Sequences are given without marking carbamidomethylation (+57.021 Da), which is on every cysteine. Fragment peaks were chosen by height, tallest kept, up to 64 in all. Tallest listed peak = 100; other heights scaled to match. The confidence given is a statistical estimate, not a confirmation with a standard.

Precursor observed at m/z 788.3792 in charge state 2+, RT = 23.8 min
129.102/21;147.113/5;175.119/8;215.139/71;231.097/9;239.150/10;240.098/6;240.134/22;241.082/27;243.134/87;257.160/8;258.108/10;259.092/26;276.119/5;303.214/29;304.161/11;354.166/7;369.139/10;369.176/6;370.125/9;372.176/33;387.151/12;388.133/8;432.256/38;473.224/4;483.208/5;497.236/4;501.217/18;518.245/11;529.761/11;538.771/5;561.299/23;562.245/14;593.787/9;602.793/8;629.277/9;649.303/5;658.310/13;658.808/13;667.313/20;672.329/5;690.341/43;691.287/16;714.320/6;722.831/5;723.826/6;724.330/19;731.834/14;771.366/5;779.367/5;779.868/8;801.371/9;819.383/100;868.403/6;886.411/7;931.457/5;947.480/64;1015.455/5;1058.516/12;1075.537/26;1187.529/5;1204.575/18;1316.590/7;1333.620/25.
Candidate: LEEEQKEEEERK (99%)
Chemical formula: C64H106N18O28 | Calculated mass: 1574.7424 Da | Precursor mass error: +0.9 ppm | Share of listed intensity explained: 85% | Measured neutral mass: 1574.744 Da | Stretches of unproven order: none
Ion assignments: y1 +K at 147.113; y2 +R at 303.214; y3 +E at 432.256; y4 +E at 561.299; y5 +E at 690.341; y6 +E at 819.383; y7 +K at 947.480; y8 +Q at 1075.537; y9 +E at 1204.575; y9(2+) at 602.793; y10 +E at 1333.620; y10(2+) at 667.313; y11(2+) +E at 731.834; b2 +LE at 243.134; b3 +E at 372.176; b4 +E at 501.217; b5 +Q at 629.277; b7 +KE at 886.411; b8 +E at 1015.455; y1-H2O at 129.102; y5-H2O at 672.329; y6-H2O at 801.371; y8-NH3 at 1058.516; y8-NH3(2+) at 529.761; y9-H2O(2+) at 593.787; y10-NH3 at 1316.590; y10-H2O(2+) at 658.310; y11-H2O(2+) at 722.831; b3-H2O at 354.166; b4-H2O at 483.208; b7-H2O at 868.403; a2 at 215.139; a4 at 473.224; precursor-H2O(2+) at 779.367; precursor-NH3(2+) at 779.868; internal EE-CO at 231.097; internal EQ-H2O at 240.098; internal EE-H2O at 241.082; internal QK at 257.160; internal EQ at 258.108; internal EE at 259.092; internal EEQ-H2O at 369.139; internal EEE-H2O at 370.125; internal EEQ at 387.151; internal EEE at 388.133; y10-H2O(2+) isotope at 658.808

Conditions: The material is from Homo sapiens. The sample: clinical group: histologically normal; time: fetal; material: placenta; extract: basic reversed-phase peptide fractionation; method: basic reversed-phase fractionation, LTQ Orbitrap Elite; fraction: 07. Digestion protease: trypsin. Fragmentation method: HCD.